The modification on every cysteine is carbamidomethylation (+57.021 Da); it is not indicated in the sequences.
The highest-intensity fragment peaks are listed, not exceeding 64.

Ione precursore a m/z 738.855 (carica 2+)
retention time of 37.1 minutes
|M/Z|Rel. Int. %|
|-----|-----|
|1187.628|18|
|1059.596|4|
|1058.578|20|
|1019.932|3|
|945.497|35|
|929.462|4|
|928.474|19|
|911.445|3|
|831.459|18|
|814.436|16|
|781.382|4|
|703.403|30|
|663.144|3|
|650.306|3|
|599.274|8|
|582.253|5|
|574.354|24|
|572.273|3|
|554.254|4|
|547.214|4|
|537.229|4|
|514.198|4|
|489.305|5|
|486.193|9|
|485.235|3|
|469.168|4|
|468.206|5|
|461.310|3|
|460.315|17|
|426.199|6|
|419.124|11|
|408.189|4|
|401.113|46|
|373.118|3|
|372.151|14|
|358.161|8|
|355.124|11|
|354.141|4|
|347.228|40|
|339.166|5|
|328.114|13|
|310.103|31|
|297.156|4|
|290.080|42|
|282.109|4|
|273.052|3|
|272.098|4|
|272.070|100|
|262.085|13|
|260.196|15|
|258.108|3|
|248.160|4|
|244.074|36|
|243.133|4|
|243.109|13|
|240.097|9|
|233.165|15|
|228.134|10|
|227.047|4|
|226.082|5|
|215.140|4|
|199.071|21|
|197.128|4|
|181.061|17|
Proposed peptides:
  ECELNQENLSIK (prob. 0.99)
Mods: only the fixed ones | Share of listed intensity explained: 66% | Cleavages seen: 9 of 11 | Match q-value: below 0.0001 | From protein: Paraflagellar rod component (LMXM_36_4230, E9ATK7) | Protein positions: 277-288 | Organism: Leishmania mexicana | Neutral mass: 1475.695 Da
Peak identities:
272.070	b2-H2O
401.113	b3-H2O
290.080	b2
347.228	y3
945.497	y8
703.403	y6
574.354	y5
1058.578	y9
928.474	y8-NH3
1187.628	y10
831.459	y7
460.315	y4
814.436	y7-NH3
260.196	y2
372.151	internal NQE
262.085	a2
243.109	internal NQ
419.124	b3
228.134	internal LN
486.193	internal NQEN
240.097	internal QE-H2O
215.140	internal EL-CO
354.141	internal NQE-H2O
243.133	internal EL
514.198	b4-H2O
258.108	internal QE
485.235	internal ELNQ

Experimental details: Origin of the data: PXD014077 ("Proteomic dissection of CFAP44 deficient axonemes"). The sample material stems from Leishmania mexicana MHOM/GT/2001/U1103. The sample: strain: MHOM/GT/2001/U1103 Cas9 T7; material: flagellar skeletons (axonemes) of promastigotes; genotype: parental (Cas9 T7); extract: detergent- and salt-insoluble flagellar skeleton fraction. Proteolysis was carried out with trypsin. For these measurements the instrument was Q Exactive and fragmentation was done by HCD.